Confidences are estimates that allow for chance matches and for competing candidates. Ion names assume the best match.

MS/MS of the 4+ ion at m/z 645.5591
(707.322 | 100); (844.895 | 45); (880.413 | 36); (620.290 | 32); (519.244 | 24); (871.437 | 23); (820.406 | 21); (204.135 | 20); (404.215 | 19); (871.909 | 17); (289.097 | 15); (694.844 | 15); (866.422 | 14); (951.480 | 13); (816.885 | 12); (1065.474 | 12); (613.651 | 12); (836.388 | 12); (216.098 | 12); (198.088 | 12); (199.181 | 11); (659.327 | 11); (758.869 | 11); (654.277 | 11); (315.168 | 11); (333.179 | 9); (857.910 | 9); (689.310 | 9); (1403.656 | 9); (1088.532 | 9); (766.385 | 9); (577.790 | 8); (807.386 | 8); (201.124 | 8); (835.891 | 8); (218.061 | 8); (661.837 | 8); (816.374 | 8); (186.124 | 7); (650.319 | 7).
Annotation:
- y2, 204.14
- y3, 333.18
- y4, 404.22
- y5, 519.24
- y6, 620.29
- y7, 707.32
- y8, 820.41
- b2, 218.06
- b3, 289.10
- b9, 951.48
- b10, 1088.53
- b12++, 659.33
- b13++, 694.84
- b14++, 758.87
- b16++, 844.90
- b17++, 880.41
- y2-H2O, 186.12
- y3-H2O, 315.17
- y7-H2O, 689.31
- b12-H2O++, 650.32
- b15-H2O++, 807.39
- b16-H2O++, 835.89
- b16-NH3++, 836.39
- b17-NH3++, 871.91
- internal IS, 201.12
First choice: GC[Carbamidomethyl]ALADHLLHTQAQDGAISTDAEGK
Conf.: 0.99
Error: -0.3 ppm | Share of listed intensity explained: 74% | Backbone bonds with an ion: 15 of 24 | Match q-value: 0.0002 | Species: Homo sapiens | Neutral mass: 2578.207 Da | Order not shown by the fragments: G1-C2, L4-L9, T11-Q12, D15-G16, G24-K25

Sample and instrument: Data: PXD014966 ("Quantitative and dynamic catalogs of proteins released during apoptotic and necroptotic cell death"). The biological source of the sample is Homo sapiens. Sample conditions: time: 1 h; method: label-free. The proteins were cleaved with trypsin. The fragmentation method was HCD.